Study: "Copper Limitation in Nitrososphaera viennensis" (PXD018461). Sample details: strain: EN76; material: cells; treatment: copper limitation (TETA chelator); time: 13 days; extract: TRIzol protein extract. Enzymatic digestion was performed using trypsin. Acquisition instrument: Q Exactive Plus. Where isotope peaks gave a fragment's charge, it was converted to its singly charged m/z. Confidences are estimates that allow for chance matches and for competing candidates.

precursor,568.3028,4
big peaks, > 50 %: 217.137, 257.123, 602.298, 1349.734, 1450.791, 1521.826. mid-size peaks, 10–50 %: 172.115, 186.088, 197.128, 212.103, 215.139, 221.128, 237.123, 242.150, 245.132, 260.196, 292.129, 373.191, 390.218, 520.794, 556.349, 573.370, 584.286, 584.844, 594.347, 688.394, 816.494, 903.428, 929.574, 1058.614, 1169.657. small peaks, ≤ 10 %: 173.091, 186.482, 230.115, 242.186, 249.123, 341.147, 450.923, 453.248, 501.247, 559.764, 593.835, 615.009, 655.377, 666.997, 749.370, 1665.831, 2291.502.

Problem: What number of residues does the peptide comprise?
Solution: The peptide is 19 residues long.

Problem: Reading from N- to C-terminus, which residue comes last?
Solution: Lysine, symbol K.

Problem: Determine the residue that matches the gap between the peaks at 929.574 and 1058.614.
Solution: The gap equals 129.040 and corresponds to glutamate (E), which has a residue mass of 129.043.

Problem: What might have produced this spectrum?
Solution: MLQQTFATYQELKDQGKIK (near certain)

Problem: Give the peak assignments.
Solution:
* 260.196 = y(2)+ +IK
* 573.370 = y(5)+ +QGK
* 688.394 = y(6)+ +D
* 816.494 = y(7)+ +K
* 929.574 = y(8)+ +L
* 1058.614 = y(9)+ +E
* 593.835 = y(10)++ +Q
* 1349.734 = y(11)+ +Y
* 1450.791 = y(12)+ +T
* 1521.826 = y(13)+ +A
* 245.132 = b(2)+ +ML
* 373.191 = b(3)+ +Q
* 501.247 = b(4)+ +Q
* 602.298 = b(5)+ +T
* 749.370 = b(6)+ +F
* 242.186 = y(2)-H2O+
* 556.349 = y(5)-NH3+
* 1169.657 = y(10)-NH3+
* 584.844 = y(10)-H2O++
* 584.286 = b(5)-H2O+
* 903.428 = b(8)-H2O+
* 217.137 = a(2)+
* 173.091 = internal AT
* 186.088 = internal QG
* 212.103 = internal QT-H2O
* 221.128 = internal TF-CO
* 230.115 = internal QT
* 242.150 = internal LQ
* 249.123 = internal TF
* 257.123 = internal QQ
* 292.129 = internal YQ

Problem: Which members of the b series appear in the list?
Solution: b2, b3, b4, b5 and b6.

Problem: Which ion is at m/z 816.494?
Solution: The ion at m/z 816.494 is y(7)+, corresponding to the last 7 residues (KDQGKIK), charge 1+.

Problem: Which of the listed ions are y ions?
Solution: y2, y5, y6, y7, y8, y9, y10, y11, y12 and y13.